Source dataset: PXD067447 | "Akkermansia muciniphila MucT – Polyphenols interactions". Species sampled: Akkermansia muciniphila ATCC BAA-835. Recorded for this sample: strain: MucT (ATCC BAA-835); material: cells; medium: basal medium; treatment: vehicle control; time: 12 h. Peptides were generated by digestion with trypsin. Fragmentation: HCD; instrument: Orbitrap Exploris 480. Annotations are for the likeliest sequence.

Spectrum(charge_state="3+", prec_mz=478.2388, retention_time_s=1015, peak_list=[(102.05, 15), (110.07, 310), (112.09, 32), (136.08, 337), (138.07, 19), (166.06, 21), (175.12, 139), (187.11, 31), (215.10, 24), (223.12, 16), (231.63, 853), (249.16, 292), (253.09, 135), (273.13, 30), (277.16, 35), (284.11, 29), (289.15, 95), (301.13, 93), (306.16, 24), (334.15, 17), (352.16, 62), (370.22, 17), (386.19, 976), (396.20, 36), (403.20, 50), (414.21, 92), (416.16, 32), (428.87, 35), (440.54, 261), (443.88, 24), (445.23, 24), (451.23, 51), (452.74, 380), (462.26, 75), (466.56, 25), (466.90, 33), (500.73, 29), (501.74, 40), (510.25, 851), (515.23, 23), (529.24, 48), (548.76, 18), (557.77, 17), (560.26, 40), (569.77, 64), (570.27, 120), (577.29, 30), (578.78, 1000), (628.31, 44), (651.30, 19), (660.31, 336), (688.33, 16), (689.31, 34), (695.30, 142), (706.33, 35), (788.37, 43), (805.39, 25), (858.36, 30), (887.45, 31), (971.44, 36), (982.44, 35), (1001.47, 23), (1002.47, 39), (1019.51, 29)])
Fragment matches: 102.05: E immonium, 110.07: H immonium, 112.09: R-NH3 immonium, 136.08: Y immonium, 175.12: y1, 187.11: internal DV-CO, 215.10: internal DV, 223.12: y3-NH3++, 231.63: y3++, 249.16: a2, 253.09: internal HD, 273.13: internal YH-CO, 277.16: b2, 289.15: y4++, 301.13: internal YH, 352.16: internal HDV, 386.19: y9+++, 396.20: b3-H2O, 403.20: y6++, 414.21: b3, 416.16: internal YHD, 440.54: y10+++, 445.23: y3-NH3, 451.23: internal HDVV, 452.74: y7++, 462.26: y3, 501.74: y8-NH3++, 510.25: y8++, 529.24: b4, 560.26: y4-NH3, 569.77: y9-H2O++, 570.27: y9-NH3++, 577.29: y4, 578.78: y9++, 628.31: b5, 651.30: y10-H2O++, 660.31: y10++, 689.31: y5-NH3, 706.33: y5, 788.37: y6-NH3, 887.45: y7-NH3, 971.44: b8, 1002.47: y8-NH3
Potential peptides: {"LYHDVVEDMRR": "near certain, 99%"}
PTMs: none; Elemental formula: C61H97N19O19S; Theoretical neutral mass: 1431.6929 Da; Precursor error: +1.2 ppm; Source protein: Phosphoribosylformylglycinamidine cyclo-ligase (Amuc_0457, B2UNI3)